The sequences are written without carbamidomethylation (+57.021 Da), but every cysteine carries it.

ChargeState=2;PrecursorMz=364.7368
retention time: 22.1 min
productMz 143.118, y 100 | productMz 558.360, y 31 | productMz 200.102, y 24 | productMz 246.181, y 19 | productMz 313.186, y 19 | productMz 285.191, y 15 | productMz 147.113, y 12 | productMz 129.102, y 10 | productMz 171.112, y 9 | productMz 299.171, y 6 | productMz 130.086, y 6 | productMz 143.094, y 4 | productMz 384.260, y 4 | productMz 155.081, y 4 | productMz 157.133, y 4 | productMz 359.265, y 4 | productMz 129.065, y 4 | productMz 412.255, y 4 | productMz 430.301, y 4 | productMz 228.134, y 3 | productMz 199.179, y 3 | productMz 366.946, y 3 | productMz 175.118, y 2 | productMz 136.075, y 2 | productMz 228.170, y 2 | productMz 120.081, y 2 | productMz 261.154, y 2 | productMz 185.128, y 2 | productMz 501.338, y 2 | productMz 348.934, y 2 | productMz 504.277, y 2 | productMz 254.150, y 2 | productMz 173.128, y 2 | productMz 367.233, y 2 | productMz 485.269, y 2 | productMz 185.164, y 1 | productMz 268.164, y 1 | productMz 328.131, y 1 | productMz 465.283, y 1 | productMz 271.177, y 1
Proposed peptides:
1. GIGAAIVK, probability 99%
Modified residues: none
Theoretical neutral mass: 727.4592 Da
Precursor error: -0.2 ppm
Share of listed intensity explained: 81%
Observed mass: 727.459 Da
Stretches of unproven order: G1-I2
Peak assignments: 129.065 is internal GA | 129.102 is y1-H2O | 130.086 is y1-NH3 | 143.118 is a2 | 147.113 is y1 | 157.133 is internal AI-CO | 171.112 is b2 | 185.128 is internal AI | 200.102 is internal GAA | 228.134 is b3 | 228.170 is y2-H2O | 246.181 is y2 | 271.177 is a4 | 299.171 is b4 | 313.186 is internal IGAA | 359.265 is y3 | 430.301 is y4 | 465.283 is b6-H2O | 501.338 is y5 | 558.360 is y6

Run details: The peptides come from proteins digested with trypsin. Acquisition: HCD on Q Exactive.